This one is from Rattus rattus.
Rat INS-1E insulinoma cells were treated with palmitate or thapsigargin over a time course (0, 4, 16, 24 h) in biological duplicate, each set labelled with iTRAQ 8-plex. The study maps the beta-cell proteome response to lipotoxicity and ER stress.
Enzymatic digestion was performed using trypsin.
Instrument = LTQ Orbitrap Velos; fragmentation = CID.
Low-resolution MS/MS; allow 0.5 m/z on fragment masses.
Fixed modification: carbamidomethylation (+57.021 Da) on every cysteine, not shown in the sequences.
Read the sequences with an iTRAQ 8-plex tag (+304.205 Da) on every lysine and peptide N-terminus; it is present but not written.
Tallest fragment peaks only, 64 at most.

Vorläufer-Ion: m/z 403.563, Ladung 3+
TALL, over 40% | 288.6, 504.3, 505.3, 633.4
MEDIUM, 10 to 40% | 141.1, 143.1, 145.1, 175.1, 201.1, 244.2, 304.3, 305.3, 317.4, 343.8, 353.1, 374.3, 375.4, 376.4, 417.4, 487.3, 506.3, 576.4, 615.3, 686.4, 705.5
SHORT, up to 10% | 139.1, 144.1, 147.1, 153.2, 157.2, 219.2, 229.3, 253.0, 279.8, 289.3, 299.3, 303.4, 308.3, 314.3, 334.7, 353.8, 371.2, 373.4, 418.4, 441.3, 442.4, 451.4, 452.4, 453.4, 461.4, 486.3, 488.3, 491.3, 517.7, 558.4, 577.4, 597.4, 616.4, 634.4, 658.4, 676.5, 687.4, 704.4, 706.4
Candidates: {"SLAESELR": 0.99}
Chemical formula: C44[13C]7H89N14[15N]O18 | Monoisotopic mass: 1207.6715 Da | Explained intensity: 54% | Source protein: AMP deaminase 2 (Ampd2, Q02356) | Neutral mass: 1207.667 Da
Fragment ions: 157.2 = y1-H2O+ | 175.1 = y1+ | 253.0 = y4++ | 317.4 = y5++ | 353.1 = y6++ or b4++ | 417.4 = y3+ | 418.4 = y3+ isotope | 452.4 = b6-H2O++ | 486.3 = y4-H2O+ | 487.3 = b2-H2O+ or y4-NH3+ | 504.3 = y4+ | 505.3 = b2+ | 506.3 = b2+ isotope | 558.4 = b3-H2O+ | 576.4 = b3+ | 577.4 = b3+ isotope | 615.3 = y5-H2O+ | 616.4 = y5-H2O+ isotope | 633.4 = y5+ | 634.4 = y5+ isotope | 686.4 = y6-H2O+ | 704.4 = y6+ | 705.5 = b4+ | 706.4 = b4+ isotope